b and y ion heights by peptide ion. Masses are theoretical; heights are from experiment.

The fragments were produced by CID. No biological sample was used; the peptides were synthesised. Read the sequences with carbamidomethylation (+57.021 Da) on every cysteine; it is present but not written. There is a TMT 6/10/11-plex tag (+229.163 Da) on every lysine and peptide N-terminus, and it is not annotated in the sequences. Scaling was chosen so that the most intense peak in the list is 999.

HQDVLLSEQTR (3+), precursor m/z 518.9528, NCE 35
175.119,10 [y1]  248.147,20 [b2 2+]  276.167,50 [y2]  305.661,370 [b3 2+]  310.654,20 [y5 2+]  355.195,999 [b4 2+]
367.229,170 [b1]  404.225,110 [y3]  411.737,799 [b5 2+]  423.738,70 [y7 2+]  468.279,739 [b6 2+]  473.272,10 [y8 2+]
495.288,10 [b2]  511.795,130 [b7 2+]  533.268,200 [y4]  576.317,60 [b8 2+]  594.815,30 [y10 2+]  610.315,60 [b3]
620.300,739 [y5]  640.346,90 [b9 2+]  690.870,60 [b10 2+]  709.383,140 [b4]  733.384,430 [y6]  822.467,120 [b5]
846.468,190 [y7]  935.551,20 [b6]  945.536,20 [y8]

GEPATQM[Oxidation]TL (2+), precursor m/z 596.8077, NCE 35
233.150,190 [y2]  380.185,285 [y3]  416.234,999 [b2]  508.244,428 [y4]  513.287,190 [b3]  584.324,523 [b4]
609.291,285 [y5]  685.372,333 [b5]  777.381,857 [y7]  813.430,619 [b6]  960.466,523 [b7]  1061.513,95 [b8]

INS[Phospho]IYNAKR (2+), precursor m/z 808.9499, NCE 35
343.254,320 [b1]  359.232,30 [y4 2+]  440.764,30 [y5 2+]  457.297,450 [b2]  497.306,80 [y6 2+]  532.377,230 [y2]
580.805,100 [y7 2+]  603.414,290 [y3]  624.296,20 [b3]  637.826,50 [y8 2+]  717.457,350 [y4]  721.894,200 [b8 2+]
737.380,160 [b4]  880.520,619 [y5]  900.443,230 [b5]  993.604,999 [y6]  1014.486,170 [b6]  1085.523,100 [b7]
1160.603,120 [y7]  1274.646,90 [y8]  1442.781,240 [b8]

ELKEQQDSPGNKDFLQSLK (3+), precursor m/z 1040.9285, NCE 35
359.213,46 [b1]  376.276,161 [y1]  479.802,46 [b4 2+]  489.360,57 [y2]  543.832,34 [b5 2+]  576.392,103 [y3]
607.861,23 [b6 2+]  665.374,195 [b7 2+]  704.450,69 [y4]  708.890,46 [b8 2+]  718.948,34 [y8 2+]  757.417,23 [b9 2+]
775.969,69 [y9 2+]  785.927,23 [b10 2+]  804.480,218 [y10 2+]  817.534,69 [y5]  829.555,80 [b3]  842.949,46 [b11 2+]
853.006,161 [y11 2+]  896.522,689 [y12 2+]  954.036,69 [y13 2+]  958.597,126 [b4]  964.603,390 [y6]  1018.065,57 [y14 2+]
1021.578,57 [b12 2+]  1079.091,655 [b13 2+]  1079.630,92 [y7]  1082.094,34 [y15 2+]  1086.656,46 [b5]  1146.615,80 [y16 2+]
1152.626,103 [b14 2+]  1209.168,103 [b15 2+]  1214.714,69 [b6]  1273.197,92 [b16 2+]  1316.713,46 [b17 2+]  1325.244,69 [y17 2+]
1329.741,999 [b7]  1373.255,92 [b18 2+]  1381.786,103 [y18 2+]  1416.773,126 [b8]  1436.888,23 [y8]  1513.826,11 [b9]
1570.848,11 [b10]  1607.952,34 [y10]  1684.891,11 [b11]  1705.005,69 [y11]  1792.037,126 [y12]  1907.064,11 [y13]

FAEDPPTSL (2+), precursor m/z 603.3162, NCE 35
219.134,185 [y2]  417.234,74 [y4]  514.287,962 [y5]  577.318,222 [b3]  629.314,148 [y6]  692.345,999 [b4]
789.398,111 [b5]  987.498,555 [b7]  1074.531,37 [b8]

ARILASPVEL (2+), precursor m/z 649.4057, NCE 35
261.145,10 [y2]  301.207,70 [b1]  421.276,60 [b6 2+]  457.266,60 [y4]  469.803,70 [b7 2+]  519.337,390 [b8 2+]
544.298,20 [y5]  570.393,190 [b3]  583.858,999 [b9 2+]  683.477,20 [b4]  754.514,40 [b5]  841.503,60 [y8]
1037.667,30 [b8]